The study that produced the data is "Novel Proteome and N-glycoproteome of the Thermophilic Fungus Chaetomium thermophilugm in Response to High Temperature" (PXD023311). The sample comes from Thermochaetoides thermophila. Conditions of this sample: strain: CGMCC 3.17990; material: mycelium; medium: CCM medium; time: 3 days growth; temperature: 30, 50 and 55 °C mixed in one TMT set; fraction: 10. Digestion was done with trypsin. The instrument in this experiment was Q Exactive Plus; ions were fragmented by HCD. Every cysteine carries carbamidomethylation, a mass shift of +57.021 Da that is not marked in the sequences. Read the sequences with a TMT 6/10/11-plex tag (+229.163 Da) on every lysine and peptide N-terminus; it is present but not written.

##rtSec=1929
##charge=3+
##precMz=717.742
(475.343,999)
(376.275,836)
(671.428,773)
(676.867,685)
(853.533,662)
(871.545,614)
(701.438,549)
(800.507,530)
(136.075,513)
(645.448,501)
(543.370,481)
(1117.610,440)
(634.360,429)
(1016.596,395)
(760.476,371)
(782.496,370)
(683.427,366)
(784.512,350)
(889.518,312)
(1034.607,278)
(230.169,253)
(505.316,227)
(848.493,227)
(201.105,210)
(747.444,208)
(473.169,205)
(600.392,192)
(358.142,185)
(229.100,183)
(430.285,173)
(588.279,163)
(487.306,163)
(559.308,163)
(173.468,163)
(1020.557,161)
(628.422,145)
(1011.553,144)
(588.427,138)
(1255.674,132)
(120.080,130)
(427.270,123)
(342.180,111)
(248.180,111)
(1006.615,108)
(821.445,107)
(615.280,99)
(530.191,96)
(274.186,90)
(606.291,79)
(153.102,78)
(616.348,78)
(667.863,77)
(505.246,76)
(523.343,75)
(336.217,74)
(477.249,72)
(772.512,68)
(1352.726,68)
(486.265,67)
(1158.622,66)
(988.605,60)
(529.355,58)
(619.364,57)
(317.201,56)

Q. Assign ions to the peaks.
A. 376.275: y1 | 475.343: y2 | 588.427: y3 | 645.448: y4 | 760.476: y5 | 889.518: y6 | 1020.557: y7 | 1117.610: y8 | 559.308: y8++ | 317.201: b1 | 430.285: b2 | 543.370: b3 | 671.428: b4 | 784.512: b5 | 871.545: b6 | 1034.607: b7 | 628.422: y4-NH3 | 853.533: b6-H2O | 1016.596: b7-H2O | 1006.615: a7 | 201.105: PM-CO internal | 229.100: PM internal | 358.142: PME internal | 473.169: PMEN(deam) internal | 530.191: PMEN(deam)G internal | 136.075: Y immonium | 230.169: tag ion

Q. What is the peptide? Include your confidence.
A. SLLQISYPMEN(deam)GIVK (secure)